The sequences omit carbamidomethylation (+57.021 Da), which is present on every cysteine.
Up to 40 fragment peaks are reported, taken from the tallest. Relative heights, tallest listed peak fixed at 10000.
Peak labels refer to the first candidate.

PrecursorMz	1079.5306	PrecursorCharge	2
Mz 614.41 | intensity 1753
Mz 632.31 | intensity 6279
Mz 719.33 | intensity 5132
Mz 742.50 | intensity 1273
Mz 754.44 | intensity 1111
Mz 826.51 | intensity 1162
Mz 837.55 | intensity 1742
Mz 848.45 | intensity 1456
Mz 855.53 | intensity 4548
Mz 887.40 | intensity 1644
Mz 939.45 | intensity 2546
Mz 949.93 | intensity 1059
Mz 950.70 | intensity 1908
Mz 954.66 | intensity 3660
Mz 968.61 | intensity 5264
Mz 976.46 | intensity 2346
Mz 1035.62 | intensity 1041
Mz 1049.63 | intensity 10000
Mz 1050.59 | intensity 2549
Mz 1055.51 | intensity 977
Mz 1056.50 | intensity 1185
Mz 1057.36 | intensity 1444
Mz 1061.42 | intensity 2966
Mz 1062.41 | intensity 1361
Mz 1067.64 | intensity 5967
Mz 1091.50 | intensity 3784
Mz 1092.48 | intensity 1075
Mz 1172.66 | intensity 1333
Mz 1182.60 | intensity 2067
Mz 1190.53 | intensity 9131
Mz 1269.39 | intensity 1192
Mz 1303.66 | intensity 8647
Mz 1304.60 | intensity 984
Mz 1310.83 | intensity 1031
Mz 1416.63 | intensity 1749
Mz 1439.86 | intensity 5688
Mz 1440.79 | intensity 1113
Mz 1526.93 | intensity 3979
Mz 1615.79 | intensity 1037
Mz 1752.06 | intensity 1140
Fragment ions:
632.31  y6
719.33  y7
742.50  b8
837.55  b9-H2O
848.45  y8
855.53  b9
950.70  b10-H2O
968.61  b10
976.46  y9
1049.63  b11-H2O
1050.59  b11-H2O 13C
1067.64  b11
1091.50  y10
1092.48  y10 13C
1182.60  b12
1190.53  y11
1303.66  y12
1304.60  y12 13C
1310.83  b13
1416.63  y13
1439.86  b14
1440.79  b14 13C
1526.93  b15
1615.79  y15
1752.06  b17
Peptide: ITGSALQALLVDQESPQSDGE - 0.99
Modifications: none
Formula: C90H148N24O37
Bond coverage: 10 of 20
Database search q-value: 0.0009
Organism: Mycobacterium tuberculosis
Termini: one end was not made by the enzyme

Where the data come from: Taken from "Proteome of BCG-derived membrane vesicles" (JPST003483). The sample derives from Mycobacterium tuberculosis variant bovis BCG. The peptides result from digestion with trypsin. The peptides were measured on LTQ Orbitrap Velos Pro. The fragment scans are low resolution (about ±0.5 m/z).